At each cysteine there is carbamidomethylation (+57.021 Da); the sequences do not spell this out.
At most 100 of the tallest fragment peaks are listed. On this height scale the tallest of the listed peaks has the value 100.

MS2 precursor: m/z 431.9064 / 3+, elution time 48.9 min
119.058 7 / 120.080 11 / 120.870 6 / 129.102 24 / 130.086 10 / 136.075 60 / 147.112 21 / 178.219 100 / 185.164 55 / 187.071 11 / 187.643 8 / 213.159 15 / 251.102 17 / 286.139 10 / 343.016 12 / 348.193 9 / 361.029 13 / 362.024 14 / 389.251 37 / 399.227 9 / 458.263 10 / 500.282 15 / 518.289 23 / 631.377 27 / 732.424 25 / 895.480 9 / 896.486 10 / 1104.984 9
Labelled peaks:
147.112  y1 +K
389.251  y2 +K[+114.0429]
518.289  y3 +E
631.377  y4 +L
732.424  y5 +T
895.480  y6 +Y
213.159  b2 +LV
399.227  b4 +AD
129.102  y1-H2O
130.086  y1-NH3
500.282  y3-H2O
185.164  a2
187.071  internal-AD
286.139  internal-VAD
136.075  imm. Y
Proposed peptides:
* LVADYTLEK[+114.0429]K (prob. 0.99)
Modifications: a diglycine remnant of ubiquitin on K9
Elemental formula: C58H96N14O19
Calculated mass: 1292.6976 Da
Cleavages seen: 7 of 9
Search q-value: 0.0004
Protein: Helicase ARIP4 (RAD54L2, Q9Y4B4)
Position in protein: 864-873
Protein's organism: Homo sapiens
Observed mass: 1292.697 Da

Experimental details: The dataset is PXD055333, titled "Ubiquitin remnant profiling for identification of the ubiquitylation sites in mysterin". Origin (species): Homo sapiens. Experimental condition: strain: HEK293T; material: cells; genotype: mysterin RING finger and ATPase mutant (H4014N/K2426A/K2775A) overexpression; extract: K-ε-GG ubiquitin remnant peptide enrichment. The digesting enzyme was trypsin. Precursors were fragmented using HCD; instrument: Orbitrap Fusion Lumos.